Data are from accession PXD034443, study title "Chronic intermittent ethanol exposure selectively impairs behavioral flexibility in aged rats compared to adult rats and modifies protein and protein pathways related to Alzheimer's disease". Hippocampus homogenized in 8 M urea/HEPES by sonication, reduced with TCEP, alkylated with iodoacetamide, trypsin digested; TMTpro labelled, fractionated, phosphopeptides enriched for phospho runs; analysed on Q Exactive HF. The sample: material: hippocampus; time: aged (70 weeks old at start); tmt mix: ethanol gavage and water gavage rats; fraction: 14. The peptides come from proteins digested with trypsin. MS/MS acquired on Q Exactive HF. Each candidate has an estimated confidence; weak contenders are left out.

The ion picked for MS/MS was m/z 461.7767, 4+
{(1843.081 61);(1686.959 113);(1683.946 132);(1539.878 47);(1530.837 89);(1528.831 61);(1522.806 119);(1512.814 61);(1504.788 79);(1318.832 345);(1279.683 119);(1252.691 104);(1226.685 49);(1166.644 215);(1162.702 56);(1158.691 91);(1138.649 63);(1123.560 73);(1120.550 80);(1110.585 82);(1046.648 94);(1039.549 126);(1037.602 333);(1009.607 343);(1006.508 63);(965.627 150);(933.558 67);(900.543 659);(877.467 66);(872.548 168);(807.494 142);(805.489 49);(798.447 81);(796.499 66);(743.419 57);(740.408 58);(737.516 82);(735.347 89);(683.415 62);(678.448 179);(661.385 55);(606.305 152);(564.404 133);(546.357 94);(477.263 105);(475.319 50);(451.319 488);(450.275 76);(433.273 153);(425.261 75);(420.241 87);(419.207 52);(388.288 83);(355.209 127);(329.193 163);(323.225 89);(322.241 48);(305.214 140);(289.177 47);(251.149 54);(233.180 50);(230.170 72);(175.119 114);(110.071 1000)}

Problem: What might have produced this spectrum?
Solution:
1. (+304.21)-GLAHLHIHHVIHR (almost certain, 99%)

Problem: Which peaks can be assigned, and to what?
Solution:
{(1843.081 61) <n/a>;(1686.959 113) <n/a>;(1683.946 132) <n/a>;(1539.878 47) <n/a>;(1530.837 89) <n/a>;(1528.831 61) <n/a>;(1522.806 119) <n/a>;(1512.814 61) <n/a>;(1504.788 79) <n/a>;(1318.832 345) <n/a>;(1279.683 119) <n/a>;(1252.691 104) <n/a>;(1226.685 49) <n/a>;(1166.644 215) <n/a>;(1162.702 56) <n/a>;(1158.691 91) <n/a>;(1138.649 63) <n/a>;(1123.560 73) <n/a>;(1120.550 80) <n/a>;(1110.585 82) <n/a>;(1046.648 94) <b7>;(1039.549 126) <n/a>;(1037.602 333) <n/a>;(1009.607 343) <n/a>;(1006.508 63) <n/a>;(965.627 150) <n/a>;(933.558 67) <b6>;(900.543 659) <n/a>;(877.467 66) <n/a>;(872.548 168) <n/a>;(807.494 142) <n/a>;(805.489 49) <n/a>;(798.447 81) <y6>;(796.499 66) <b5>;(743.419 57) <n/a>;(740.408 58) <n/a>;(737.516 82) <n/a>;(735.347 89) <n/a>;(683.415 62) <b4>;(678.448 179) <n/a>;(661.385 55) <y5>;(606.305 152) <n/a>;(564.404 133) <n/a>;(546.357 94) <b3>;(477.263 105) <n/a>;(475.319 50) <b2>;(451.319 488) <n/a>;(450.275 76) <n/a>;(433.273 153) <n/a>;(425.261 75) <y3>;(420.241 87) <n/a>;(419.207 52) <n/a>;(388.288 83) <n/a>;(355.209 127) <n/a>;(329.193 163) <n/a>;(323.225 89) <n/a>;(322.241 48) <n/a>;(305.214 140) <intact tag>;(289.177 47) <n/a>;(251.149 54) <n/a>;(233.180 50) <n/a>;(230.170 72) <n/a>;(175.119 114) <y1>;(110.071 1000) <imm(H)>}

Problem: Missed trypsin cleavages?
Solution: Zero missed sites.

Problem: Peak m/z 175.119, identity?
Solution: You are looking at y1 at m/z 175.119, which corresponds to the last residue (R), charge 1+.